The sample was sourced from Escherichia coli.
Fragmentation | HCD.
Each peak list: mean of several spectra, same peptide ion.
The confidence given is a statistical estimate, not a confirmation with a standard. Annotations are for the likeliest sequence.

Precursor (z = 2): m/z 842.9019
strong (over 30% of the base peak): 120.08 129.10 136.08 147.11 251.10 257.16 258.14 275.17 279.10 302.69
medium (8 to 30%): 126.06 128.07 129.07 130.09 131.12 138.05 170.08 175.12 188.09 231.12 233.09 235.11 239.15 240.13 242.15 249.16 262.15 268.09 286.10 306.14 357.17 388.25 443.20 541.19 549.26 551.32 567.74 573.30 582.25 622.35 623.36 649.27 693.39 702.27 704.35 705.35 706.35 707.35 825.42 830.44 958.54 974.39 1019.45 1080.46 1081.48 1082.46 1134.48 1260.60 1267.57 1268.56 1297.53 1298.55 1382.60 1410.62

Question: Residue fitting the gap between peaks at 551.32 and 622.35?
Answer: The gap amounts to 71.03; the matching residue is alanine (A) at residue mass 71.04.

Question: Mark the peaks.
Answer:
147.11 y1
275.17 y2
388.25 y3
551.32 y4
622.35 y5
693.39 y6
830.44 y7
958.54 y8
279.10 b2
541.19 b4
1134.48 b10
567.74 b10^2
1297.53 b11
649.27 b11^2
1410.62 b12
129.10 y1-18
130.09 y1-17
257.16 y2-18
258.14 y2-17
974.39 b8-18
251.10 a2
235.11 internal-AY
242.15 internal-IQ
306.14 internal-AAY
443.20 internal-HAAY
120.08 imm F
136.08 imm Y
623.36 y5 M+1
1298.55 b11 M+1

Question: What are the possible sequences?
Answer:
#1 YDFDADKHAAYIQK	secure, 99%

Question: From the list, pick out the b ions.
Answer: b2, b4, b10, b11 and b12.

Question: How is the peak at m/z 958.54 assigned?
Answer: The identity of the m/z 958.54 peak is y8: the last 8 residues (KHAAYIQK), charge 1+.

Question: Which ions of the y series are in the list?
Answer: y1, y2, y3, y4, y5, y6, y7 and y8.